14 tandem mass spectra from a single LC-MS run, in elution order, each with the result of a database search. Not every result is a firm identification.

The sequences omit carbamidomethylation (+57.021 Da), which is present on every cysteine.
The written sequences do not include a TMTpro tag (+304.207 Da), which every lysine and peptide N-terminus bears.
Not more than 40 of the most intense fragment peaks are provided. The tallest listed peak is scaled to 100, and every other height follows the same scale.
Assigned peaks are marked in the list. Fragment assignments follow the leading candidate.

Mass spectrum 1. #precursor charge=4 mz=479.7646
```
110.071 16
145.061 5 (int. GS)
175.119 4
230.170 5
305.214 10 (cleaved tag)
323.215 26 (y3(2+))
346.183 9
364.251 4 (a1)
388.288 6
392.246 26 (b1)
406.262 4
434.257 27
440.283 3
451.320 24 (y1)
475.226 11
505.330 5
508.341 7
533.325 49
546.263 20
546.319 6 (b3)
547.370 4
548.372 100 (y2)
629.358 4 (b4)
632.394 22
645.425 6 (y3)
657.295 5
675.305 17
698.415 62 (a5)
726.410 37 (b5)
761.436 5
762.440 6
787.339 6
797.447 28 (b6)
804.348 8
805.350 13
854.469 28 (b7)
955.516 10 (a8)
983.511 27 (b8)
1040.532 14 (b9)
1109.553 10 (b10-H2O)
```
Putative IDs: {"SPGT(-h2o)PAGEGSGSPPK": "80%"}
Precursor neutral mass: 1915.029 Da

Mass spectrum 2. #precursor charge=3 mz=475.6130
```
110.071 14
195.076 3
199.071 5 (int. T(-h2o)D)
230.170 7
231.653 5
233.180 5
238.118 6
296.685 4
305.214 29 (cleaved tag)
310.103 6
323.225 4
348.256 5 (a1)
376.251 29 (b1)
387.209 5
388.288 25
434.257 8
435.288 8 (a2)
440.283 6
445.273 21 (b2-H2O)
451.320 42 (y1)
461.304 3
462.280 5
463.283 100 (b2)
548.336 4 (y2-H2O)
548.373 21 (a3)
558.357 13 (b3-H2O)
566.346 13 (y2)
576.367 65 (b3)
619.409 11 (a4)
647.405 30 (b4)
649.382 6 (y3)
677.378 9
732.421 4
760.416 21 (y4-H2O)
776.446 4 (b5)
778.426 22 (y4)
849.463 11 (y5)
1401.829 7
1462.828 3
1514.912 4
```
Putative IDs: {"ASLAET(-h2o)DK": "85%"}
Protein match: V-type proton ATPase catalytic subunit A (Atp6v1a, A0A1W2Q641)
Species: Rattus norvegicus
Precursor neutral mass: 1423.817 Da
Order not fixed by the main ion series: none

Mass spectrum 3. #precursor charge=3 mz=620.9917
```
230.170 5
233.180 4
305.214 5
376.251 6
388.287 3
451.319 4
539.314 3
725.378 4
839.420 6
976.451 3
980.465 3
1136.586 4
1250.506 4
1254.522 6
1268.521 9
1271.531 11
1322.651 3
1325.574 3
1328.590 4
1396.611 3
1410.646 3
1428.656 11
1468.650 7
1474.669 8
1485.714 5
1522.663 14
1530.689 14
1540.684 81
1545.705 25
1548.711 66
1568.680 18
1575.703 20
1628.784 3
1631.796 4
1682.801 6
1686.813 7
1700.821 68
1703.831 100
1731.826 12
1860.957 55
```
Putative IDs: not identified
Precursor neutral mass: 1859.953 Da

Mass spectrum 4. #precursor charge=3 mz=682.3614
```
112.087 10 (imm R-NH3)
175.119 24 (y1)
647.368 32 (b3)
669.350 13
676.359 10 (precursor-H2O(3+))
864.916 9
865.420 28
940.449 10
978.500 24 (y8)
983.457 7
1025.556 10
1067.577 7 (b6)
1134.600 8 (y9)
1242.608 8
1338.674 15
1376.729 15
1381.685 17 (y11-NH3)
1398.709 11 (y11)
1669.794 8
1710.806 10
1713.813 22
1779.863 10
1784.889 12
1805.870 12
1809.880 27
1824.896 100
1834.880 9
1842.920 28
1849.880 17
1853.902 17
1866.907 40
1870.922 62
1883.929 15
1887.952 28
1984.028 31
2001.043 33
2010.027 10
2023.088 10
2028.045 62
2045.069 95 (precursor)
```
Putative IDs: {"NLDIERPTYTNLNR with a sodium ion in place of a proton (+21.982 Da); the site is not settled": "40%"}
Precursor neutral mass: 2044.062 Da

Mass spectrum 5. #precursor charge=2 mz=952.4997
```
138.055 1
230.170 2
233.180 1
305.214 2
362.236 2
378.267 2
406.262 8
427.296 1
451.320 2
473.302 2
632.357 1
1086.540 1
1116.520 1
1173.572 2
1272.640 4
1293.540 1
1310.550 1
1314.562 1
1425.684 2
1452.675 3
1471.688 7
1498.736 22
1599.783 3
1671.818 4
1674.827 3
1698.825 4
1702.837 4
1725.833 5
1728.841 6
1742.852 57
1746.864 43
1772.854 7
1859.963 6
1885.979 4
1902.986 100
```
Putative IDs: not identified
Precursor neutral mass: 1902.985 Da

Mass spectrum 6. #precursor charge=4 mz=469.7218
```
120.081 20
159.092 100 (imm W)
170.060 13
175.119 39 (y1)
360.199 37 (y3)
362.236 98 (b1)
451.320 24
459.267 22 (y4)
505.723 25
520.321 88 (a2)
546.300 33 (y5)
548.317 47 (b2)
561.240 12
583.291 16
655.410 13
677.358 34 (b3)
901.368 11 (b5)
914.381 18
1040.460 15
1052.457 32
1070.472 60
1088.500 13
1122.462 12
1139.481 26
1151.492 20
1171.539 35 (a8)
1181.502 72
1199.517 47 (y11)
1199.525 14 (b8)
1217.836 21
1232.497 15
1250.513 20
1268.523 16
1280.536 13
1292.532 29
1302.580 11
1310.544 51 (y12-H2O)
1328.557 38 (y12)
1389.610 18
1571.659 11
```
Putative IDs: {"GWEEGVAQMSVGQR and a calcium ion in place of two protons (+37.947 Da), position not fixed by the fragments": "90%"}
Protein match: Peptidyl-prolyl cis-trans isomerase FKBP1A (Fkbp1a, Q62658)
Species: Rattus norvegicus
Precursor neutral mass: 1874.858 Da

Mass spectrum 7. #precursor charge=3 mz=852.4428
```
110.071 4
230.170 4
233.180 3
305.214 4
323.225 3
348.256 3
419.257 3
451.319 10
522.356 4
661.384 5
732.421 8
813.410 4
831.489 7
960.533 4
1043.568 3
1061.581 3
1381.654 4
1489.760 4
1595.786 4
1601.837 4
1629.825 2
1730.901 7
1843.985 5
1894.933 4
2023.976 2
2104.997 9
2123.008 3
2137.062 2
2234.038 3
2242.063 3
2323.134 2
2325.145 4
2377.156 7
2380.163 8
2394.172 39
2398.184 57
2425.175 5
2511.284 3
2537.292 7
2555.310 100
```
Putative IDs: none found
Precursor neutral mass: 2554.307 Da

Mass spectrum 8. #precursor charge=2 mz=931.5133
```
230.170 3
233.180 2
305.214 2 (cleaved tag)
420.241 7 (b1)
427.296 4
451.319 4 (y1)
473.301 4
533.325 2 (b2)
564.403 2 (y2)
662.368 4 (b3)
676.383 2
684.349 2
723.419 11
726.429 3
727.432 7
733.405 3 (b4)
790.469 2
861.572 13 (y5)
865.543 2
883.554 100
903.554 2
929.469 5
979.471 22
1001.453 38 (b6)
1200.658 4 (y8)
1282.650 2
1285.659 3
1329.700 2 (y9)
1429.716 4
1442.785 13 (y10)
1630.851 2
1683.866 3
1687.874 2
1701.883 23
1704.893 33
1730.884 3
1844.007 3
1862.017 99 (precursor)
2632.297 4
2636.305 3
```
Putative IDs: {"DIEAMDPSILK + a sodium ion in place of a proton (+21.982 Da) (site open)": "90%"}
Precursor neutral mass: 1861.012 Da

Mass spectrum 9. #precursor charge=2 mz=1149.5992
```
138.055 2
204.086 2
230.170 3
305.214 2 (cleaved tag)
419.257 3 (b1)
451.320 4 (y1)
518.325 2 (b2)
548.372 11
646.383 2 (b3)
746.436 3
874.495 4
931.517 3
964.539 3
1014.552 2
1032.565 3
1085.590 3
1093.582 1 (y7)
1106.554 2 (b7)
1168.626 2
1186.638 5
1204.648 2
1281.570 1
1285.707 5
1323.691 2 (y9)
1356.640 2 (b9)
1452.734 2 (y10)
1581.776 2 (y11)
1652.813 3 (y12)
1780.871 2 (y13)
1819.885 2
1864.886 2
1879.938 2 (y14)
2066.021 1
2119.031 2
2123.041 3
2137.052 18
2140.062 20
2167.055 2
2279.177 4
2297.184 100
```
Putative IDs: {"NVQAEEMVEFSSGLK with a sodium ion in place of a proton (+21.982 Da) (unlocalised)": "40%"}
Precursor neutral mass: 2297.184 Da

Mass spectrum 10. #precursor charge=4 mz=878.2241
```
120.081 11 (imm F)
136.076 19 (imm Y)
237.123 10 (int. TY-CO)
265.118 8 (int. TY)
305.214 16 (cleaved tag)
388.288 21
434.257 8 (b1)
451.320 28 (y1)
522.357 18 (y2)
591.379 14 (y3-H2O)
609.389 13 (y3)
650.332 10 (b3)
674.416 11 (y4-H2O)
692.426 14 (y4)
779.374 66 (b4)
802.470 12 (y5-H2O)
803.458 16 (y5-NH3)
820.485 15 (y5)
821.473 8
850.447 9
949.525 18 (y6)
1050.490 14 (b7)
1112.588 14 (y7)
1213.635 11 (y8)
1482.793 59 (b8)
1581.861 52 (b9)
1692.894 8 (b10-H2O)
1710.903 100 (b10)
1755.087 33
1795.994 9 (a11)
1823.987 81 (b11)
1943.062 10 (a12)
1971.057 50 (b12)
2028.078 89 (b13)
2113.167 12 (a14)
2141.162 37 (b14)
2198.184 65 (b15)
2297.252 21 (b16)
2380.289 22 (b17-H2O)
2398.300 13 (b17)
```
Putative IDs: {"ESEEVGDKVELFGLGVTYEQT(-h2o)SAK": "70%", "ESEEVGDKVELFGLGVTYEQTS(-h2o)AK": "20%"}
These differ only in where the modification sits.
Protein match: Microtubule-associated protein 2 (Map2, P15146)
Species: Rattus norvegicus
Precursor neutral mass: 3508.867 Da

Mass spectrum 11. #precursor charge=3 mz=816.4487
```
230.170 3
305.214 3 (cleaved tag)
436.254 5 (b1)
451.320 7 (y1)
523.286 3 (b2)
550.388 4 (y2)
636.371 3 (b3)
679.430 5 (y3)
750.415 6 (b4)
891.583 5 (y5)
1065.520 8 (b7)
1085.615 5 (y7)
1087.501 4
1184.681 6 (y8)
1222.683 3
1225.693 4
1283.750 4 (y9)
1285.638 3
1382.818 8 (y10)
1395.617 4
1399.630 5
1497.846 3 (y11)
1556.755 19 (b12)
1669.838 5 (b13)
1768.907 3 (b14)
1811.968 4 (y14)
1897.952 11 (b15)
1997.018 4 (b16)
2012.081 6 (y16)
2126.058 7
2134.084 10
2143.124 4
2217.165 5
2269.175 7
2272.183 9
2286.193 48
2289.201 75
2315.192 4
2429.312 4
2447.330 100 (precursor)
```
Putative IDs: {"MSINAEDVVVGDLVEVK + a sodium ion in place of a proton (+21.982 Da) (site open)": "90%"}
Protein match: Sodium/potassium-transporting ATPase subunit alpha-1 (Atp1a1, P06685)
Species: Rattus norvegicus
Precursor neutral mass: 2446.324 Da

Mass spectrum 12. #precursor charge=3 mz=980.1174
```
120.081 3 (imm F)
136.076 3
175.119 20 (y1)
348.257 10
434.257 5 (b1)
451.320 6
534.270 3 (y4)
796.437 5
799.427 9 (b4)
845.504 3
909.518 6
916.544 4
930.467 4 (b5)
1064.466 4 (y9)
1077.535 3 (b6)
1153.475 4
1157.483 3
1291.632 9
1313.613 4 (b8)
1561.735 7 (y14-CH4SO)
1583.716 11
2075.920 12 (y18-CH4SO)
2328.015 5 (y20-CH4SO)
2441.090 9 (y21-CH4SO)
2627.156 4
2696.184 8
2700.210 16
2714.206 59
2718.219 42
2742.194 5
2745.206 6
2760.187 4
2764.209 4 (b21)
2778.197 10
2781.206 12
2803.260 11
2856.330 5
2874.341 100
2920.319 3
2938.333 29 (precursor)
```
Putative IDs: {"ELHDMFVDMAM(ox)LVESQGEMIDR, carrying a sodium ion in place of a proton (+21.982 Da) at an undetermined site": "20%", "ELHDMFVDM(ox)AMLVESQGEMIDR + a sodium ion in place of a proton (+21.982 Da) (site open)": "15%"}
These differ only in where the modification sits.
Precursor neutral mass: 2937.330 Da

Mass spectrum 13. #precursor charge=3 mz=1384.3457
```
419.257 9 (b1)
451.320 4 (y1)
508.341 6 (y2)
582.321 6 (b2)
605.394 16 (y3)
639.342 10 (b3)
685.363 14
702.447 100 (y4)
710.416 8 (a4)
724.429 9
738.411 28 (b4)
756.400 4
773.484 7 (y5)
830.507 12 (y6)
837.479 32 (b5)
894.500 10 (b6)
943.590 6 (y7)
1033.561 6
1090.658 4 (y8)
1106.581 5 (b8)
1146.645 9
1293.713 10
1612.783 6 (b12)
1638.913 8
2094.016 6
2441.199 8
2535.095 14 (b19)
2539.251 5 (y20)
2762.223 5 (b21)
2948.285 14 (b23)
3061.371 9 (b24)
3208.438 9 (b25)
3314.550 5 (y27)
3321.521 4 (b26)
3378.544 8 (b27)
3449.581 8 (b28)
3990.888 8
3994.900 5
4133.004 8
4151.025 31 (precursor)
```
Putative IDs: {"NYGVVGPDDLYDVYCYAEDLNGELFLGAPPGK, carrying a sodium ion in place of a proton (+21.982 Da) at an undetermined site": "90%"}
Protein match: Brevican core protein (Bcan, P55068)
Species: Rattus norvegicus
Precursor neutral mass: 4150.015 Da

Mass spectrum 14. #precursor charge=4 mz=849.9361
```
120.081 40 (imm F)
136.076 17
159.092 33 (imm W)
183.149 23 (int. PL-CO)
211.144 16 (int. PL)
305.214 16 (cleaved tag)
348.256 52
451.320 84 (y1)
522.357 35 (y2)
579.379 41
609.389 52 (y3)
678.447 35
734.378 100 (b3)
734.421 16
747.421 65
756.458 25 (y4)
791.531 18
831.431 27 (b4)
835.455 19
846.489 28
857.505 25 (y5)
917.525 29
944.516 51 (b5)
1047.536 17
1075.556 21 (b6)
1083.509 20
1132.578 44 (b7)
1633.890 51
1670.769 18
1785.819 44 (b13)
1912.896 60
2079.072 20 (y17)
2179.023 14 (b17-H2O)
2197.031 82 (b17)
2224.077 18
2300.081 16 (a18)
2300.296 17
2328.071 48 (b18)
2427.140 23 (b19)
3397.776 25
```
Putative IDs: {"WENPLMGWASTADPLSNMVLTFSAK with a sodium ion in place of a proton (+21.982 Da) (unlocalised)": "90%"}
Protein match: NADH dehydrogenase [ubiquinone] iron-sulfur protein 4, mitochondrial (Ndufs4, Q5XIF3)
Species: Rattus norvegicus
Precursor neutral mass: 3395.715 Da

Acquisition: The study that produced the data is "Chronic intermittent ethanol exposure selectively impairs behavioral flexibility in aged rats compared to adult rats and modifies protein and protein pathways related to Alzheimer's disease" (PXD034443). The sample derives from Rattus norvegicus. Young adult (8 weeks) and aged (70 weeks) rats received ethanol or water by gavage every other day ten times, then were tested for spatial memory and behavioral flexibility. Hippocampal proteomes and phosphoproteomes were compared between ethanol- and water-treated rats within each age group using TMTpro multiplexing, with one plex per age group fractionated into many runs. Protein cleavage by trypsin. Acquired on Q Exactive HF.